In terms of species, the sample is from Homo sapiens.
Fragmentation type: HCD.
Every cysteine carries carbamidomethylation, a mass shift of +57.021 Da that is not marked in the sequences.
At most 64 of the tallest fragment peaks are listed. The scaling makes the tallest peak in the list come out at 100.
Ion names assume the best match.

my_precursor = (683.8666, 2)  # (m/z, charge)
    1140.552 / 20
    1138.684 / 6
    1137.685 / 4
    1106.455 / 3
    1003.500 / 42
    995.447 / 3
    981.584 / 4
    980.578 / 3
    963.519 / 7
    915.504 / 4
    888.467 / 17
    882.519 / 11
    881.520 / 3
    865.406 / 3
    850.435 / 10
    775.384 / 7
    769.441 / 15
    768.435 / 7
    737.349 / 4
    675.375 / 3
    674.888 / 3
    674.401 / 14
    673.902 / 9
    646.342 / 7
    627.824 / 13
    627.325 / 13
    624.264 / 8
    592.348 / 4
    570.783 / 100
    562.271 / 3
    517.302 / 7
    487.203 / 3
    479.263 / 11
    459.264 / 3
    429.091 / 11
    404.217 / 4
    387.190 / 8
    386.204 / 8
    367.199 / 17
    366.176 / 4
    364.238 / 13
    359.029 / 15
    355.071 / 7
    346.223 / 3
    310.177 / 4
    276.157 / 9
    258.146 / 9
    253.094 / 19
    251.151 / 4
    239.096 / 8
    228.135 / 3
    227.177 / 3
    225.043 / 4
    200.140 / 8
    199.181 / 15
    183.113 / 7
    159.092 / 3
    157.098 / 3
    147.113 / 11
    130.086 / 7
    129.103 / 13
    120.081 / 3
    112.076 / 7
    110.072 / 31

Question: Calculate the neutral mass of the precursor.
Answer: Evaluating 2 × (m/z − 1.00728) gives 1365.719 Da.

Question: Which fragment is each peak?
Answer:
- 147.113: y1 +K
- 276.157: y2 +E
- 404.217: y3 +Q
- 517.302: y4 +I
- 646.342: y5 +E
- 775.384: y6 +E
- 888.467: y7 +L
- 1003.500: y8 +D
- 1140.552: y9 +H
- 570.783: y9^2+
- 627.325: y10^2+ +L
- 227.177: b2 +IL
- 364.238: b3 +H
- 479.263: b4 +D
- 592.348: b5 +L
- 850.435: b7 +EE
- 963.519: b8 +I
- 129.103: y1-H2O
- 130.086: y1-NH3
- 258.146: y2-H2O
- 386.204: y3-H2O
- 387.190: y3-NH3
- 562.271: y9-NH3^2+
- 346.223: b3-H2O
- 199.181: a2
- 251.151: int LH
- 253.094: int HD
- 366.176: int LHD
- 487.203: int DLEE
- 110.072: H immonium
- 627.824: y10^2+ isotope

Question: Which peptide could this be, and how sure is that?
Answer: ILHDLEEIQEK
Chance of being right: 0.99

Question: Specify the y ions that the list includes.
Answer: y1, y2, y3, y4, y5, y6, y7, y8, y9 and y10.

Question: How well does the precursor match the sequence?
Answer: The calculated m/z is 683.8643, so the error is +3.4 ppm.

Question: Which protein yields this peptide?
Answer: E3 ubiquitin-protein ligase RNF135 (RNF135, Q8IUD6), residues 200 to 210.

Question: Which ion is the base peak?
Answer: Peak at m/z 570.783, assigned y9^2+: the last 9 residues (HDLEEIQEK), charge 2+.